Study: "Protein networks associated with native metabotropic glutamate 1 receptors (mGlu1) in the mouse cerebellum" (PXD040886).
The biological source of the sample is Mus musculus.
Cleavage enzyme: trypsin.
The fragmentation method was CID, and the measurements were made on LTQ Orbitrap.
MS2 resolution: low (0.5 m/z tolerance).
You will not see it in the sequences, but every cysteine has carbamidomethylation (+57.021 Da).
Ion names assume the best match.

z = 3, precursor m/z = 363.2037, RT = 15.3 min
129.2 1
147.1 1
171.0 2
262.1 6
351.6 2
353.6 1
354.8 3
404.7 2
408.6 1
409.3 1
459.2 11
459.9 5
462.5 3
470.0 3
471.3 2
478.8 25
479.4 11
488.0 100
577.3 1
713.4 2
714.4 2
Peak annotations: y9^2 (488.0), y9-18^2 (478.8), y8^2 (459.2), y2 (262.1), b9-18^2 (462.5), b9^2 (471.3), b8-18^2 (404.7), b2 (171.0), y1 (147.1)
Peptide call: IGTSPLKEDK (confidence 99%)
Modifications: none
Monoisotopic mass: 1086.5921 Da
Precursor mass error: -2.6 ppm
Intensity explained: 82%
Bonds covered: 4 of 9
Protein: Inositol 1,4,5-trisphosphate-gated calcium channel ITPR1 (Itpr1, P11881)
Precursor neutral mass: 1086.589 Da
Residues whose order the peaks leave open: T3-E8